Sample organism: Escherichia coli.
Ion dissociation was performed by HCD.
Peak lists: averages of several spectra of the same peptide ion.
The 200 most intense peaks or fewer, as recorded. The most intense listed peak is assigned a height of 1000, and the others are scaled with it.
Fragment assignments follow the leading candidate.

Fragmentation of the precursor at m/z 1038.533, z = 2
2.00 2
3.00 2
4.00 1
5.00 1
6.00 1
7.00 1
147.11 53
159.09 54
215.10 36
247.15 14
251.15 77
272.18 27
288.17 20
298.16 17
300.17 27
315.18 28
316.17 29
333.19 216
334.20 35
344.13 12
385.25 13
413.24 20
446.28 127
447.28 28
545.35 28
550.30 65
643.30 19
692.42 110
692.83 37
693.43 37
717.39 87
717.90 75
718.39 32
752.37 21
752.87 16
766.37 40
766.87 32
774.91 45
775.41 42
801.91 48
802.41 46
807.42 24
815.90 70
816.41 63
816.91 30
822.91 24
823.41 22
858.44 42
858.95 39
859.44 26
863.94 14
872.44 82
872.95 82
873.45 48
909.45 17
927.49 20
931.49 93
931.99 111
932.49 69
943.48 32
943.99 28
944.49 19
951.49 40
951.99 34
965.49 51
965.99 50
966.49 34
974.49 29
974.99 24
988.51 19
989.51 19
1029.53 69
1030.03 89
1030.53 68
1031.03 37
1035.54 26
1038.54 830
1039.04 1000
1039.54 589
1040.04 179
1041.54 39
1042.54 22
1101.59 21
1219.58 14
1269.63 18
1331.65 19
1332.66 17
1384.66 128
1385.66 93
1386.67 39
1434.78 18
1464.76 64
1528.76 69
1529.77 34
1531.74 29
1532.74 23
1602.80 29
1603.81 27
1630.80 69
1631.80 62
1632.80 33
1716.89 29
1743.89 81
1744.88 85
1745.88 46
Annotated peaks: [(147.11, "y1"), (333.19, "y2"), (446.28, "y3"), (545.35, "y4"), (692.42, "y5"), (1035.54, "y8"), (717.39, "y11²⁺"), (774.91, "y12²⁺"), (931.49, "y15²⁺"), (215.10, "b2"), (413.24, "b4"), (643.30, "b6"), (927.49, "b8"), (1041.54, "b9"), (1269.63, "b11"), (1384.66, "b12"), (692.83, "b12²⁺"), (1531.74, "b13"), (766.37, "b13²⁺"), (1630.80, "b14"), (815.90, "b14²⁺"), (1743.89, "b15"), (872.44, "b15²⁺"), (965.49, "b16²⁺"), (315.18, "y2-H2O"), (316.17, "y2-NH3"), (863.94, "b15-NH3²⁺"), (385.25, "a4"), (1602.80, "a14"), (1029.53, "p-H2O²⁺"), (1038.54, "p²⁺"), (247.15, "internal FV"), (272.18, "internal LW-CO"), (300.17, "internal LW"), (344.13, "internal PMD"), (159.09, "immonium W"), (334.20, "y2+i"), (447.28, "y3+i"), (693.43, "y5+i"), (717.90, "y11²⁺+i"), (718.39, "y11²⁺+2i"), (766.87, "b13²⁺+i"), (775.41, "y12²⁺+i"), (816.41, "b14²⁺+i"), (816.91, "b14²⁺+2i"), (872.95, "b15²⁺+i"), (873.45, "b15²⁺+2i"), (931.99, "y15²⁺+i"), (932.49, "y15²⁺+2i"), (965.99, "b16²⁺+i"), (966.49, "b16²⁺+2i"), (1030.03, "p-H2O²⁺+i"), (1030.53, "p-H2O²⁺+2i"), (1031.03, "p-H2O²⁺+3i"), (1039.04, "p²⁺+i"), (1039.54, "p²⁺+2i"), (1040.04, "p²⁺+3i"), (1042.54, "b9+i"), (1385.66, "b12+i"), (1386.67, "b12+2i"), (1532.74, "b13+i"), (1603.81, "a14+i"), (1631.80, "b14+i"), (1632.80, "b14+2i"), (1744.88, "b15+i"), (1745.88, "b15+2i")]
Hits: {"VDVVDDKRNPMDFVLWK": "confident"}
PTMs: none
Monoisotopic mass: 2075.0510 Da
Share of listed intensity explained: 85%
Backbone bonds with an ion: 12 of 16
Protein match: Cysteine--tRNA ligase (cysS, P21888)
Position in protein: 169-185
Order taken from the database: V1-D2, K7-R8, P10-M11